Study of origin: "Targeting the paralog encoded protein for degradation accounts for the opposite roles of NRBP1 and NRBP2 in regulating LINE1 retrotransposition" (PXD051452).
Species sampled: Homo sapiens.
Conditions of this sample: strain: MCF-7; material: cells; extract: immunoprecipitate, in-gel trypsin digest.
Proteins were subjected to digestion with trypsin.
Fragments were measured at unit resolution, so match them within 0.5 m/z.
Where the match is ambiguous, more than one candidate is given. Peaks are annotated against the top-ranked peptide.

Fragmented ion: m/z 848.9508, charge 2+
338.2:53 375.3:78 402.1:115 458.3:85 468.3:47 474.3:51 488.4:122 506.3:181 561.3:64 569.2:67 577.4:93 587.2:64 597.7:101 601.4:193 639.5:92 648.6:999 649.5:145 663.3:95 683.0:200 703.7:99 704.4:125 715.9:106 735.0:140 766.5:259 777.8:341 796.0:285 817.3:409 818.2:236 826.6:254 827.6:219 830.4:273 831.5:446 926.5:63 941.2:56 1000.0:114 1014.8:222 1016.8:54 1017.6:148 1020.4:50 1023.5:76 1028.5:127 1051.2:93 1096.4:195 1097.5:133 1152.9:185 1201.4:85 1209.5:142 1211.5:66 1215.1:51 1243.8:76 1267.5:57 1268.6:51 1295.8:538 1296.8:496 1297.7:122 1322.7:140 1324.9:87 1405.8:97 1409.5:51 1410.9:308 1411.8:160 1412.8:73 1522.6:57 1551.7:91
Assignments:
ion	m/z
y3	375.3
y4	488.4
y5	601.4
y9	1014.8
y12	1295.8
y12++	648.6
y13	1410.9
b3	402.1
b8	926.5
b10	1096.4
b11	1209.5
b12	1322.7
b13	1409.5
b14	1522.6
y12-H2O++	639.5
b10 13C	1097.5
y12 13C	1296.8
y13 13C	1411.8
Best hit: [Acetyl]-LMDPPSNEAVLLSIR
Certainty: 0.85
Mods: acetylation on the N-terminus | Monoisotopic mass: 1695.8866 Da | Mass error: +0.3 ppm | Share of listed intensity explained: 40% | From protein: ATP-dependent DNA/RNA helicase DHX36 (DHX36, Q9H2U1) | Protein's organism: Homo sapiens